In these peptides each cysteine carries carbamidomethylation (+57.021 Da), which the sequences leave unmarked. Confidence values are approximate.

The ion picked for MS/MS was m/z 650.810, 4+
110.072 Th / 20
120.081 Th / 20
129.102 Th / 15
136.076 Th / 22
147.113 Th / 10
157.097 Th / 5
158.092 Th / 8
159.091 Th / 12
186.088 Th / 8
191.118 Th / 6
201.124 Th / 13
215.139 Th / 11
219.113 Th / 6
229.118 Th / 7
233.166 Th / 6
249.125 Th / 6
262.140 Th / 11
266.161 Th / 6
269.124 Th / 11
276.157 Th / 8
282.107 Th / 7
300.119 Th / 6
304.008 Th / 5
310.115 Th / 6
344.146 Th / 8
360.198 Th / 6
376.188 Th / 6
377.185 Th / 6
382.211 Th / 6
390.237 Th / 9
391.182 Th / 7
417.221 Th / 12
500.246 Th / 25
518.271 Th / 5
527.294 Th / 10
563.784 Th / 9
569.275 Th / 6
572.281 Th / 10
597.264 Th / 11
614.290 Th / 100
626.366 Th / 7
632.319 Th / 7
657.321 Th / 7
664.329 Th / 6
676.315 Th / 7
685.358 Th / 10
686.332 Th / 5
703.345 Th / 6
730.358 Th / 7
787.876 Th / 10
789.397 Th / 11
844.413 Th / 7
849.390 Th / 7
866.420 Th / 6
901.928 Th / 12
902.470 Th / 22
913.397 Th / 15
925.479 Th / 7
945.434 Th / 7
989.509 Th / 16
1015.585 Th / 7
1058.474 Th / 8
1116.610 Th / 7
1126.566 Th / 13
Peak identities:
* 147.113 = y1 +K
* 262.140 = y2 +D
* 390.237 = y3 +K
* 527.294 = y4 +H
* 626.366 = y5 +V
* 902.470 = y7 +FE
* 989.509 = y8 +S
* 1126.566 = y9 +H
* 563.784 = y9++
* 376.188 = y9+++
* 730.358 = y11++ +FW
* 787.876 = y12++ +D
* 844.413 = y13++ +I
* 901.928 = y14++ +D
* 945.434 = y15++ +S
* 500.246 = b4
* 614.290 = b5 +N
* 913.397 = b8 +PSD
* 129.102 = y1-H2O
* 597.264 = b5-NH3
* 391.182 = b7-NH3++
* 201.124 = VE-CO internal
* 229.118 = VE internal
* 266.161 = HK internal
* 282.107 = PSD-H2O internal
* 300.119 = PSD internal
* 344.146 = DID internal
* 110.072 = immonium H
* 120.081 = immonium F
* 159.091 = immonium W
Match: DRVENPSDIDFWHSFEVHKDK
Conf.: very high
Molecular formula: C116H166N32O37
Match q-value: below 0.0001
Precursor neutral mass: 2599.211 Da
Residues whose order the peaks leave open: D1-E4, F11-W12, F15-E16

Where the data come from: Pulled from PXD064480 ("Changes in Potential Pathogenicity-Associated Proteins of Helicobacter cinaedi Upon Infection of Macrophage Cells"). The sample was prepared from Helicobacter cinaedi CCUG 18818 = ATCC BAA-847. Proteome of Helicobacter cinaedi strain BAA-847 was profiled under standard culture conditions and after 24 h infection of M1-type macrophages derived from donor blood, to find proteins linked to pathogenicity and foam cell formation. The sample: strain: ATCC BAA-847. Proteins were digested with trypsin. MS instrument: Q Exactive HF.